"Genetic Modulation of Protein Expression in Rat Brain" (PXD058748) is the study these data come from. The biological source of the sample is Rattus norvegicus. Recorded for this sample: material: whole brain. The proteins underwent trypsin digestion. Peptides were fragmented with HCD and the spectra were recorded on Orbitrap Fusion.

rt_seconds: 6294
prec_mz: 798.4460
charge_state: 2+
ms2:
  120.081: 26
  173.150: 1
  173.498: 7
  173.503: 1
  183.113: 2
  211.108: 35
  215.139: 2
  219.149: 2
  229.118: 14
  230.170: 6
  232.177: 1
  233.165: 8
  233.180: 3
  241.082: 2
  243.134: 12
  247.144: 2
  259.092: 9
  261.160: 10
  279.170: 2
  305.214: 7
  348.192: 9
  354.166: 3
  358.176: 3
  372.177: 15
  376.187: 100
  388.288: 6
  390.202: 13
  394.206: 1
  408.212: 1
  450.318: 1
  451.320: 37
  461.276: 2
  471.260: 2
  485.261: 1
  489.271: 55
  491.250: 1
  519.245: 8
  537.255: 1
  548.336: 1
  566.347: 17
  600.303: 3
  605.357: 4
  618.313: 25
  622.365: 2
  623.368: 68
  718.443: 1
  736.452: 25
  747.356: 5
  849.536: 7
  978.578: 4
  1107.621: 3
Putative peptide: (ac)-SVFLEELLGDK(tmtpro) [99%]
Error: -0.3 ppm; Explained intensity: 93%; Bonds covered: 9 of 10; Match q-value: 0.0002; Precursor neutral mass: 1594.877 Da; Order not shown by the fragments: S1-V2
Ions assigned: y1 +K(tmtpro) at 451.320 | y2 +D at 566.347 | y3 +G at 623.368 | y4 +L at 736.452 | y5 +L at 849.536 | y6 +E at 978.578 | y7 +E at 1107.621 | b2 +(ac)-SV at 229.118 | b3 +F at 376.187 | b4 +L at 489.271 | b5 +E at 618.313 | b6 +E at 747.356 | y2-H2O at 548.336 | y3-H2O at 605.357 | y4-H2O at 718.443 | b2-H2O at 211.108 | b3-H2O at 358.176 | b4-H2O at 471.260 | b5-H2O at 600.303 | a3 at 348.192 | a4 at 461.276 | int. LE-CO at 215.139 | int. VF-CO at 219.149 | int. FL-CO at 233.165 | int. EE-H2O at 241.082 | int. LE at 243.134 | int. VF at 247.144 | int. EE at 259.092 | int. FL at 261.160 | int. LEE-H2O at 354.166 | int. LEE at 372.177 | int. FLE at 390.202 | int. LEEL at 485.261 | int. FLEE at 519.245 | immonium F at 120.081 | cleaved tag at 305.214